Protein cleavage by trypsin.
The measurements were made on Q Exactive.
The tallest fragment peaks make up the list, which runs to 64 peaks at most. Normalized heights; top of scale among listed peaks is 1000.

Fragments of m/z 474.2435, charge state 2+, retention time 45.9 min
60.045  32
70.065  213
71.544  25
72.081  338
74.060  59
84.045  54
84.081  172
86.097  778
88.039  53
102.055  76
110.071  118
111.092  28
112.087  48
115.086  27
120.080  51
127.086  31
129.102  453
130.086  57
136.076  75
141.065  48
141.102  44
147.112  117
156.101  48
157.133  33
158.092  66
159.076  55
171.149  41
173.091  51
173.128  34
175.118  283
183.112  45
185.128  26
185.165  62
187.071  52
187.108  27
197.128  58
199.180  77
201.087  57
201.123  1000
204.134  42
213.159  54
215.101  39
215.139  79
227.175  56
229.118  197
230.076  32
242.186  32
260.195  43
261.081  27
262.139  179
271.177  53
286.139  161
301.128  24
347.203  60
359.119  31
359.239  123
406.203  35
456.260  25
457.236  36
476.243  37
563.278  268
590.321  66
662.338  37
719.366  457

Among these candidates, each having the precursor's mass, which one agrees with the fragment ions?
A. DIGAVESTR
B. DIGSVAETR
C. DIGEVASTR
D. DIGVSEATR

Pick D, DIGVSEATR.

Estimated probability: 99%
Annotated peaks:
  60.045 immonium S
  72.081 immonium V
  74.060 immonium T
  84.045 immonium E-H2O
  86.097 immonium L/I
  88.039 a1
  102.055 immonium E
  112.087 immonium R-NH3
  158.092 y1-NH3
  173.091 internal AT
  175.118 y1
  187.108 internal VS
  201.087 internal EA
  201.123 a2
  229.118 b2
  286.139 b3
  347.203 y3
  476.243 y4
  563.278 y5
  662.338 y6
  719.366 y7